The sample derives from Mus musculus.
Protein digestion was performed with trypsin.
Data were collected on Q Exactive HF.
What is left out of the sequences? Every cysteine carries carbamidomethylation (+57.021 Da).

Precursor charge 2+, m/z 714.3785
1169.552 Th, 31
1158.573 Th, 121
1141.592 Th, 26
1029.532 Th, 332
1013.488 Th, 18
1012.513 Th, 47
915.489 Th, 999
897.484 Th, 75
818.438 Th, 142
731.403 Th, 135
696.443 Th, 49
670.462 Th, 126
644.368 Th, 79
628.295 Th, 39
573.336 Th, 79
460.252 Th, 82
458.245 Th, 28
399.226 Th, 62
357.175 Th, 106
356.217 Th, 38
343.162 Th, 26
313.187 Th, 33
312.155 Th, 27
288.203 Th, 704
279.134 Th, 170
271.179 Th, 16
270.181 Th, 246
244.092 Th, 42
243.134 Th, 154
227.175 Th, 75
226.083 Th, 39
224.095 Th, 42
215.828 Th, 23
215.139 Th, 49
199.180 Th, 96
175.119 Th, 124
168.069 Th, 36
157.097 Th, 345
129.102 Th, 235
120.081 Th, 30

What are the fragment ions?
915.49 = y9+, 288.20 = y2+, 157.10 = b1+, 1029.53 = y10+, 270.18 = b2+, 129.10 = a1+, 243.13 = int LE, 818.44 = y8+, 731.40 = y7+, 175.12 = y1+, 1158.57 = y11+, 357.18 = int LEN, 460.25 = y4+, 573.34 = y5+, 644.37 = y6+, 897.48 = y9-H2O+, 399.23 = b3+, 215.14 = int LE-CO, 1012.51 = y10-NH3+, 244.09 = int EN, 226.08 = int EN-H2O, 458.25 = y9++, 343.16 = int PSSA, 271.18 = y2-NH3+

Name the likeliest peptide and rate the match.
(carb)-LLENPSSALGDIR 85%; or none of these 15%

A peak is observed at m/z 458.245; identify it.
The peak at m/z 458.245 comes from y9++, that is, the last 9 residues (PSSALGDIR), charge 2+.

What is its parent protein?
Cartilage intermediate layer protein 2 (Cilp2, D3Z7H8), residues 1123 to 1135.